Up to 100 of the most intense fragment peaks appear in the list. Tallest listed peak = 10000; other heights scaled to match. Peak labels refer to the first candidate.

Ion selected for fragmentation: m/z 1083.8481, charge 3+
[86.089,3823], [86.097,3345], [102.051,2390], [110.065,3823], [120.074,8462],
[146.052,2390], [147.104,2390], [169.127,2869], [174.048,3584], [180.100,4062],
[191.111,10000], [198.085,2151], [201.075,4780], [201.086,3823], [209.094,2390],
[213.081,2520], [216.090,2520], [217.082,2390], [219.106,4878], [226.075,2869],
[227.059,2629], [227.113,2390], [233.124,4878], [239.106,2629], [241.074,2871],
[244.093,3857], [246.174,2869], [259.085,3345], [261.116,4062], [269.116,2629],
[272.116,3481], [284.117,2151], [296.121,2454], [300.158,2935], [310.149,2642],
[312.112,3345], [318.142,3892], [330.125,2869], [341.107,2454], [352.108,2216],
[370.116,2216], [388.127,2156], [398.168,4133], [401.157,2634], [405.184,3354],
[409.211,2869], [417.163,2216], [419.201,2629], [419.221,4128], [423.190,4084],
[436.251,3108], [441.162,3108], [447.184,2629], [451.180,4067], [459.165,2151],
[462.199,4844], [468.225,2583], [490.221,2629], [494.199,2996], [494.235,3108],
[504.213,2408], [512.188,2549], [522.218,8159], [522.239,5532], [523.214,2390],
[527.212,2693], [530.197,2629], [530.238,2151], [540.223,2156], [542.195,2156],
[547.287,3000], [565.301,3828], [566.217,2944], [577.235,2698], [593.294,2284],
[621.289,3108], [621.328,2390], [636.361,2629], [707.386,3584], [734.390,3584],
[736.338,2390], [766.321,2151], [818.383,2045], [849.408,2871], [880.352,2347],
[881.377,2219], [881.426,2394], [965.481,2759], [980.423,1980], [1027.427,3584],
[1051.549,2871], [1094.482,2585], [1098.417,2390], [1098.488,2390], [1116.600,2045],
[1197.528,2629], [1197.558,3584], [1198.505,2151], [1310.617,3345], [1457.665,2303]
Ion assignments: no ion series assigned
Ranked matches: no reliable match
Neutral mass: 3248.522 Da

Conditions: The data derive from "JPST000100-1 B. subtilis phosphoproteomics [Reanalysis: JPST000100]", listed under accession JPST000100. organism=Bacillus subtilis. Conditions of this sample: extract: phosphopeptide enrichment. Proteins were subjected to digestion with trypsin. Spectra were acquired on TripleTOF 5600.